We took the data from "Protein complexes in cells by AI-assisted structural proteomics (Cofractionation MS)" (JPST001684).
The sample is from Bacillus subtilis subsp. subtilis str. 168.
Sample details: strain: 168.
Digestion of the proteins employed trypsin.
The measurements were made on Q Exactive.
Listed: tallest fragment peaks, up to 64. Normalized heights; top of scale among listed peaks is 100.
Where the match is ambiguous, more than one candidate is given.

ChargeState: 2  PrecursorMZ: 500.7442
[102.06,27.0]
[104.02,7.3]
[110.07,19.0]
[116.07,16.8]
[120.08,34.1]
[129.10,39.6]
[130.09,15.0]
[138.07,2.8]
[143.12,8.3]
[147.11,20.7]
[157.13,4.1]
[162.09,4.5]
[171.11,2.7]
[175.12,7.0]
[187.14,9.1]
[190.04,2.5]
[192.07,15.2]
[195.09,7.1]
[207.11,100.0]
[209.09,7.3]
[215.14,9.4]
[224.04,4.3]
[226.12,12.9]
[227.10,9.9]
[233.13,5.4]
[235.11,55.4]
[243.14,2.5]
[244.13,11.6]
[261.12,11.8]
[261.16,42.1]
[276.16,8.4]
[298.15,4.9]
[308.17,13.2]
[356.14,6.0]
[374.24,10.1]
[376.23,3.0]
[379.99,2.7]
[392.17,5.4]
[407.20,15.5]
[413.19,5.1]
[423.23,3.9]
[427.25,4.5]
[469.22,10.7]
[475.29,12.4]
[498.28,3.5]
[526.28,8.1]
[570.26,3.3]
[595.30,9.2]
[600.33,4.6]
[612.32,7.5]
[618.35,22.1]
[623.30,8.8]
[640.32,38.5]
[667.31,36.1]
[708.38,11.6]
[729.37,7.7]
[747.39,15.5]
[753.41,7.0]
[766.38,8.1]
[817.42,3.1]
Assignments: no assignments
What it could be: none found